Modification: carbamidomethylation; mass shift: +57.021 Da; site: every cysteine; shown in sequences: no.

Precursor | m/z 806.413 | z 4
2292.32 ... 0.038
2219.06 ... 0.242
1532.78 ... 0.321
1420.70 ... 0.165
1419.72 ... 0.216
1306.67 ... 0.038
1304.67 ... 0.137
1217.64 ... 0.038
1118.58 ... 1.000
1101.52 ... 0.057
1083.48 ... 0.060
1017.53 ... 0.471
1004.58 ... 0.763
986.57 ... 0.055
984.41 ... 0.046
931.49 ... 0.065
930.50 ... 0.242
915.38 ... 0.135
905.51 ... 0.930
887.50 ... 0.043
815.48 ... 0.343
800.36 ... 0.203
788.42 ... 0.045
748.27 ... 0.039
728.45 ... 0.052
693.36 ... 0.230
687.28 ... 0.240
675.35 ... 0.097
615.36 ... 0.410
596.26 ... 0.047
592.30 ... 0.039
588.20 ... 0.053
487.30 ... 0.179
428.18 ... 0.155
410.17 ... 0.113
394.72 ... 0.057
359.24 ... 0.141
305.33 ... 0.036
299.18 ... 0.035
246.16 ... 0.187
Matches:
1) KTAGAYTLVVPDSQCVIDSVTSDSIQQIAR - 99%
Modifications: only the fixed ones
Chemical formula: C137H228N38O49S
Calculated mass: 3221.6238 Da
Bonds covered: 17 of 29
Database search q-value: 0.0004
Protein: Branched-chain-amino-acid aminotransferase (BJF96_g6365, A0A444RRT8)
Position in protein: 239-268
Species: Verticillium dahliae
Observed mass: 3221.623 Da
What each peak is: {"y2": 246.16, "y3": 359.24, "b8-H2O^2": 394.72, "PDSQ internal": 428.18, "y4": 487.30, "PDSQC internal": 588.20, "b6": 592.30, "y5": 615.36, "b7-H2O": 675.35, "PDSQCV internal": 687.28, "b7": 693.36, "y6": 728.45, "b8-H2O": 788.42, "y7": 815.48, "b9-H2O": 887.50, "b9": 905.51, "y8": 930.50, "b10-H2O": 986.57, "b10": 1004.58, "y9": 1017.53, "y20-NH3^2": 1101.52, "y10": 1118.58, "y11": 1217.64, "y12": 1304.67, "y13": 1419.72, "y14": 1532.78, "y20": 2219.06}

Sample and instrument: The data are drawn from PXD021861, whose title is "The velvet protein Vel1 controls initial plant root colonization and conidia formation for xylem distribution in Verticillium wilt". The sample originates from Verticillium dahliae JR2. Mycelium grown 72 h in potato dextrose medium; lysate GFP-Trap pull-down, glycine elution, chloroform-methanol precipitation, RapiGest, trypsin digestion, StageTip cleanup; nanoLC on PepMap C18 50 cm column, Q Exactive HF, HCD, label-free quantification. Sample conditions: strain: JR2; material: mycelium; medium: potato dextrose medium; time: 72 h growth; extract: GFP-Trap affinity pull-down. The proteins were cleaved with trypsin. For these measurements the instrument was Q Exactive HF. Fragments with a clear isotope pattern were recalculated as singly charged ions.